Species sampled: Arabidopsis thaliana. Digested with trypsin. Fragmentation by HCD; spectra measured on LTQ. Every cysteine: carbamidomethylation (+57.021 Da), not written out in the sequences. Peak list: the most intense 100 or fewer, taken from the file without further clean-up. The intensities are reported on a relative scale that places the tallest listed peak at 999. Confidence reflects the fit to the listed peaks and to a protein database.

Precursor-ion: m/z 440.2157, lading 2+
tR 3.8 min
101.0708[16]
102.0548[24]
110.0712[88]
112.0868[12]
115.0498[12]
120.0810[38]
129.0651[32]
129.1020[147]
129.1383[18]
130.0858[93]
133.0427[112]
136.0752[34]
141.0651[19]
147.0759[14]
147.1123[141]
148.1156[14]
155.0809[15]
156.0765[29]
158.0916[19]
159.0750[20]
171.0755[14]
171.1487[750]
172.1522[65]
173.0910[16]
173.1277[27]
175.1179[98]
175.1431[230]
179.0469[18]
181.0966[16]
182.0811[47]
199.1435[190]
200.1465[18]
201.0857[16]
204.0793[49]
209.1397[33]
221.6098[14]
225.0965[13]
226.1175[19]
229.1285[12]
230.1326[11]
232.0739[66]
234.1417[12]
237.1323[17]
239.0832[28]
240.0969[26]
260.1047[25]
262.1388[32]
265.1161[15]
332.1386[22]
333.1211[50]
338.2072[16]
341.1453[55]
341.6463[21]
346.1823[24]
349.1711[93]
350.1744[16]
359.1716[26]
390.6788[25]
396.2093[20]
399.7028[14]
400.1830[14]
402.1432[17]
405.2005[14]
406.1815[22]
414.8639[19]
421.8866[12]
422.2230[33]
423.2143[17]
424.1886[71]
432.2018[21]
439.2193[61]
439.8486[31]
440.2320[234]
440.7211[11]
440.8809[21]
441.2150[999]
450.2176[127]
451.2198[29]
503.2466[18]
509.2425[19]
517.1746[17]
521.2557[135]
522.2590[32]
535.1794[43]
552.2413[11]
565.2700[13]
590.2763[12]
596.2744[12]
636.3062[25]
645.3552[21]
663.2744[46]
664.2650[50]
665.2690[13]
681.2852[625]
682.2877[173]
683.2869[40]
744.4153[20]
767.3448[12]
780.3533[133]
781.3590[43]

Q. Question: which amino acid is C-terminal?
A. Residue: lysine (K).

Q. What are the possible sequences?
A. VVCATSDK - 0.99

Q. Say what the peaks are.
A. 129.1020 (y1-H2O); 130.0858 (y1-NH3); 133.0427 (imm(C(cam))); 147.1123 (y1); 148.1156 (y1 iso1); 155.0809 (internal AT-H2O); 171.1487 (a2); 172.1522 (a2 iso1); 173.0910 (internal AT); 199.1435 (b2); 200.1465 (b2 iso1); 204.0793 (internal CA-CO); 232.0739 (internal CA); 260.1047 (internal VC); 262.1388 (y2); 333.1211 (internal CAT); 341.1453 (y6++); 341.6463 (y6++ iso1); 349.1711 (y3); 350.1744 (y3 iso1); 359.1716 (b3); 390.6788 (y7++); 450.2176 (y4); 451.2198 (y4 iso1); 503.2466 (y5-H2O); 521.2557 (y5); 522.2590 (y5 iso1); 663.2744 (y6-H2O); 664.2650 (y6-NH3); 665.2690 (y6-NH3 iso1); 681.2852 (y6); 682.2877 (y6 iso1); 683.2869 (y6 iso2); 780.3533 (y7); 781.3590 (y7 iso1)